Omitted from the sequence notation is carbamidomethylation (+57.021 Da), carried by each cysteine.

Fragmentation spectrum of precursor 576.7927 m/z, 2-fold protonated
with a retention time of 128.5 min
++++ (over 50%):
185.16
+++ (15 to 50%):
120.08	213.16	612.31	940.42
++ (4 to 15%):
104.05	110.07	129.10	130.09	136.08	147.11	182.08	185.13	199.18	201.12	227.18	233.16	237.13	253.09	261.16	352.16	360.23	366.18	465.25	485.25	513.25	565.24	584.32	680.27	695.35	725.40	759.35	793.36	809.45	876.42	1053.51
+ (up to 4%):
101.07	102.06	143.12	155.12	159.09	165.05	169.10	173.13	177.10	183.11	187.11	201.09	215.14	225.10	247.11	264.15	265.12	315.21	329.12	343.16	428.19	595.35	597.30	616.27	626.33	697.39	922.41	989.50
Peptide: VLFLDHVM(+15.99)Y
Probability correct: 99%
Lower-ranked matches: none in contention
Modifications: oxidation on M8
Molecular formula: C55H81N11O14S
Mass error: +2.0 ppm
Share of listed intensity explained: 72%
Bond coverage: 8 of 8
Precursor neutral mass: 1151.571 Da
Order taken from the database: none
Assignments: 182.08 y1 +Y | 329.12 y2 +M(+15.99) | 428.19 y3 +V | 565.24 y4 +H | 680.27 y5 +D | 793.36 y6 +L | 940.42 y7 +F | 1053.51 y8 +L | 213.16 b2 +VL | 360.23 b3 +F | 725.40 b6 +LDH | 265.12 y2-CH4SO | 616.27 y5-CH4SO | 876.42 y7-CH4SO | 922.41 y7-H2O | 185.16 a2 | 225.10 internal DH-CO | 233.16 internal LF-CO | 237.13 internal HV | 247.11 internal VM(+15.99) | 253.09 internal DH | 261.16 internal LF | 352.16 internal DHV | 366.18 internal LDH | 465.25 internal LDHV | 513.25 internal FLDH | 104.05 Imm-M | 110.07 Imm-H | 120.08 Imm-F | 136.08 Imm-Y

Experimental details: Sampled organism(s): Homo sapiens. Conditions of this sample: material: formalin-fixed paraffin-embedded tumor tissue; clinical group: diffuse large B-cell lymphoma; mixed: patient tumor and super-SILAC cell line standard; extract: tryptic peptides, strong anion exchange fractionation. Fragmentation method: HCD.